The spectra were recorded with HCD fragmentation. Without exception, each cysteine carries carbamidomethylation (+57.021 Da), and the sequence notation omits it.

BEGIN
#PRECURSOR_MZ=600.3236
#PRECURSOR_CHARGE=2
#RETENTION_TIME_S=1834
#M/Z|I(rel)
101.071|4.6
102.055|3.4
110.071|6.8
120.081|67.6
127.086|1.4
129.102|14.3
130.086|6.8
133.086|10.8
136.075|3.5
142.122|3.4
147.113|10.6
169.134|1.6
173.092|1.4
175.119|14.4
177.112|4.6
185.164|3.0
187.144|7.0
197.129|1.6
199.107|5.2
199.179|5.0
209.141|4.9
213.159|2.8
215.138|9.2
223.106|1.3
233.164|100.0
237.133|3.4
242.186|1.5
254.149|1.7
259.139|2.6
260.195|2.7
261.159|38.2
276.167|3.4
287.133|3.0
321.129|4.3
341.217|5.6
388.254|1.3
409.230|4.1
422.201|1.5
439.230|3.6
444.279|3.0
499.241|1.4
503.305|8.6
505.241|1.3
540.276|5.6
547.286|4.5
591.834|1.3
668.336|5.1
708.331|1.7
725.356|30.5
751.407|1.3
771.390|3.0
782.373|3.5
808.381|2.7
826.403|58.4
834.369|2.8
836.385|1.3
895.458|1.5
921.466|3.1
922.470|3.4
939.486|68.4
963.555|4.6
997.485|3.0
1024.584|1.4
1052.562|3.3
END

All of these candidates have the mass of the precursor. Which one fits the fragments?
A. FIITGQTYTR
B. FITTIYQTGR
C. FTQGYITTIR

Answer: A

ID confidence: very high
Assigned peaks: immonium Q at 101.071, immonium F at 120.081, immonium Y at 136.075, y1+ at 175.119, int(IT-CO) at 187.144, int(IT-H2O) at 197.129, int(IT) at 215.138, a2+ at 233.164, y2-NH3+ at 259.139, b2+ at 261.159, y2+ at 276.167, int(TGQ) at 287.133, y3-NH3+ at 422.201, y3+ at 439.230, y4+ at 540.276, y5+ at 668.336, y6-NH3+ at 708.331, y6+ at 725.356, y7+ at 826.403, y8+ at 939.486, y9+ at 1052.562